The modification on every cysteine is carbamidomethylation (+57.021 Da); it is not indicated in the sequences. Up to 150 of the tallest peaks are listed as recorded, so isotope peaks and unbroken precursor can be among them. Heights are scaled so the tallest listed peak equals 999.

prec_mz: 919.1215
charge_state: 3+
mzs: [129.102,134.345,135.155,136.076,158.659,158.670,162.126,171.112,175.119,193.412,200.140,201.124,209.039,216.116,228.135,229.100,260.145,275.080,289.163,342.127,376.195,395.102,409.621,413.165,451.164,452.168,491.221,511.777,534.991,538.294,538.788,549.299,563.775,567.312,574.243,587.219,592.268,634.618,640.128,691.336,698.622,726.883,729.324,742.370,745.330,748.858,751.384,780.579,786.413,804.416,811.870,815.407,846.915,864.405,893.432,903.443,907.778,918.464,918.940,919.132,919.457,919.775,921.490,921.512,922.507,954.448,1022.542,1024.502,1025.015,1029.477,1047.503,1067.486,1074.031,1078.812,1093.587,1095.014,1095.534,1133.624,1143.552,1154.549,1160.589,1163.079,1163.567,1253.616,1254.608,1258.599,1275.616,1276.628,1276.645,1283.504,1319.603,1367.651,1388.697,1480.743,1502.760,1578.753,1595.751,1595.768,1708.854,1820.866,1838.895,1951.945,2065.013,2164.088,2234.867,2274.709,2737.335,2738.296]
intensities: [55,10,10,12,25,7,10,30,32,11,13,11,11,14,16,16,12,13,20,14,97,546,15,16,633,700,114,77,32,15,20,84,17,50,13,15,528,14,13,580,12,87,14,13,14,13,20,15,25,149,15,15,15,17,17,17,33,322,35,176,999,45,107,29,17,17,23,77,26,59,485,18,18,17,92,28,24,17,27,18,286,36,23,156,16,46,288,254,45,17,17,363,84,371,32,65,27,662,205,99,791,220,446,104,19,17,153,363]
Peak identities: 175.119 -> y1 +R | 289.163 -> y2 +N | 376.195 -> y3 +S | 491.221 -> y4 +D | 592.268 -> y5 +T | 691.336 -> y6 +V | 804.416 -> y7 +L | 1047.503 -> y9 +EN | 1160.589 -> y10 +L | 1275.616 -> y11 +D | 1388.697 -> y12 +L | 1502.760 -> y13 +N | 1095.014 -> y20(2+) | 1163.567 -> y21(2+) +H | 171.112 -> b2 +VA | 567.312 -> b5 +MKH | 751.384 -> b7 +PS | 921.490 -> b9 +AV | 1022.542 -> b10 +T | 511.777 -> b10(2+) | 1093.587 -> b11 +A | 1253.616 -> b12 +C | 1367.651 -> b13 +N | 1480.743 -> b14 +L | 1595.768 -> b15 +D | 1708.854 -> b16 +L | 1951.945 -> b18 +EN | 2065.013 -> b19 +L | 2164.088 -> b20 +V | 786.413 -> y7-H2O | 1029.477 -> y9-H2O | 1143.552 -> y10-NH3 | 1258.599 -> y11-NH3 | 1154.549 -> y21-H2O(2+) | 549.299 -> b5-H2O | 538.294 -> b11-H2O(2+) | 538.788 -> b11-NH3(2+) | 1578.753 -> b15-NH3 | 1820.866 -> b17-NH3 | 1024.502 -> b19-NH3(2+) | 1074.031 -> b20-NH3(2+) | 200.140 -> int. NL-CO | 201.124 -> int. VT | 228.135 -> int. NL | 260.145 -> int. MK | 275.080 -> int. CN | 1276.628 -> y11+i
Match: VAMKHPSAVTACNLDLENLVTDSNR
Confidence: near certain
Elemental formula: C114H191N35O40S2
Error: -0.1 ppm
Share of listed intensity explained: 53%
Backbone bonds with an ion: 19 of 24
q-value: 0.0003
Source protein: Coatomer subunit gamma-1 (COPG1, Q9Y678)
Residues: 314-338
Measured neutral mass: 2754.343 Da

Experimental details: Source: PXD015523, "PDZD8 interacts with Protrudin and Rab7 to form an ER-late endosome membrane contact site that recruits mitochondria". Sample source (organism): Homo sapiens. The sample: strain: HCT116; material: cells; treatment: DSP crosslinking; extract: immunoprecipitation, on-bead tryptic digest. For digestion, trypsin was used. Analysis was carried out on Q Exactive Plus. Fragment m/z values are singly charged equivalents where a charge could be assigned, and as recorded otherwise.